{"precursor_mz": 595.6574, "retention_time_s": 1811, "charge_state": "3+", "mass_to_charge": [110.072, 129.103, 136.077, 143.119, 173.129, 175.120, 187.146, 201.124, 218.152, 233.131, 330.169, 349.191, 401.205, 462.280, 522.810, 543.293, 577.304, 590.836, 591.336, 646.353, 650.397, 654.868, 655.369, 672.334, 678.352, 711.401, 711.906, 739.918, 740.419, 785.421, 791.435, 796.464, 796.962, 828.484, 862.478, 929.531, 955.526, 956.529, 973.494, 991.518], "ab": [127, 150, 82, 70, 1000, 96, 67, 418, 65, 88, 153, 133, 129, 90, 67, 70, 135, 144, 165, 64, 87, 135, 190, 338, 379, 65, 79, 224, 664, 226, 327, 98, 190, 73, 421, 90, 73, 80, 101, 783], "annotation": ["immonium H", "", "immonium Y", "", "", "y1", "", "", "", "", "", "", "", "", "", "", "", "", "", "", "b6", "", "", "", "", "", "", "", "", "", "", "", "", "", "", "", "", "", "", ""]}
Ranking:
* RSPLPVIADVHFDYR (toss-up, 60%)
* other (toss-up, 40%)
Observed mass: 1783.950 Da

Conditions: The sample analysed here came from Acididesulfobacillus acetoxydans. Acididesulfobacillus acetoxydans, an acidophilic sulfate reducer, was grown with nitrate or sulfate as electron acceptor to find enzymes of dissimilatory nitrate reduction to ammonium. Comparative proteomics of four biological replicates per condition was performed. Sample details: strain: DSM 29876; material: cells; medium: anoxic basal medium with glycerol and yeast extract; time: mid-exponential phase; treatment: nitrate as electron acceptor (20 mM nitrate). Proteolysis: trypsin. Acquired on Orbitrap Exploris 480 with HCD.